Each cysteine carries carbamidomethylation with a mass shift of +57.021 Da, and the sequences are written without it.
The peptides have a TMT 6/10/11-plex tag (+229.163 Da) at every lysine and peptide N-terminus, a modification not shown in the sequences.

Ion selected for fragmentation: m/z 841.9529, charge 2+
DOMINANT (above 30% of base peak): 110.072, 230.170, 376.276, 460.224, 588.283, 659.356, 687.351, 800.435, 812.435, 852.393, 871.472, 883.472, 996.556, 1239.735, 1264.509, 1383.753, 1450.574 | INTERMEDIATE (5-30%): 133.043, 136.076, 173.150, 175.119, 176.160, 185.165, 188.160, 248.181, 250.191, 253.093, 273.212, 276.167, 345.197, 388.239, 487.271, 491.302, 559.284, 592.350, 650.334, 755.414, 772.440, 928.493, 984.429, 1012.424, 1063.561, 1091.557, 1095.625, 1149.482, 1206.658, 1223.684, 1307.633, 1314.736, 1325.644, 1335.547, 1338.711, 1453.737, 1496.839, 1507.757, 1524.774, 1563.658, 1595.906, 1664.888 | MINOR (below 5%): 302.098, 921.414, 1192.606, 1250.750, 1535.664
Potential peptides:
#1 DDQVLAGYTDK, secure, 99%
Modifications: only the fixed ones
Elemental formula: C68[13C]8H121N15[15N]2O25
Calculated mass: 1681.8929 Da
Backbone bonds with an ion: 10 of 10
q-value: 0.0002
From protein: tRNA-2-methylthio-N(6)-dimethylallyladenosine synthase (miaB, Q99UI1)
Protein positions: 460-470
Species: Staphylococcus aureus
Precursor neutral mass: 1681.891 Da
Order not fixed by the main ion series: none
Annotated peaks: 376.276 [y1], 491.302 [y2], 592.350 [y3], 755.414 [y4], 812.435 [y5], 883.472 [y6], 996.556 [y7], 1095.625 [y8], 1223.684 [y9], 1338.711 [y10], 345.197 [b1], 460.224 [b2], 588.283 [b3], 687.351 [b4], 800.435 [b5], 871.472 [b6], 928.493 [b7], 1091.557 [b8], 1192.606 [b9], 1307.633 [b10], 1206.658 [y9-NH3], 659.356 [a4], 772.440 [a5], 1063.561 [a8], 136.076 [immonium Y], 230.170 [whole tag]

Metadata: Sample origin: Staphylococcus aureus. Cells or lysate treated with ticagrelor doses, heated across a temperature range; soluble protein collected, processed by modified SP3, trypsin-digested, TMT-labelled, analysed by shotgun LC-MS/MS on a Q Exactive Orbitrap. Experimental condition: tmt mix: ticagrelor doses and temperatures (2D thermal proteome profiling). The peptides come from proteins digested with trypsin. Mass spectrometer used: Q Exactive.